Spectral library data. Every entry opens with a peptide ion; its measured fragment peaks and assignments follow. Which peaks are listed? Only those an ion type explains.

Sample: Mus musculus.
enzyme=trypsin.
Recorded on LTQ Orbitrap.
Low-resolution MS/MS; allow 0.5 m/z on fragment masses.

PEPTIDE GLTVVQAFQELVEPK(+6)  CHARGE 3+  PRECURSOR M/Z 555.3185
379.2	30	y3
424.8	13	y7^2
478.2	31	y4
498.3	14	y8^2
528.3	14	b10-H2O^2
533.8	18	y9^2
537.2	100	b10^2
584.7	10	b11-H2O^2
593.7	18	b11^2
634.3	37	b12-H2O^2
642.9	34	b12^2
698.8	36	b13-H2O^2
707.9	17	b13^2
720.3	26	y6
747.2	18	y13^2 or b14-H2O^2
848.3	10	y7
1073.4	18	b10
Certainty: high, 99%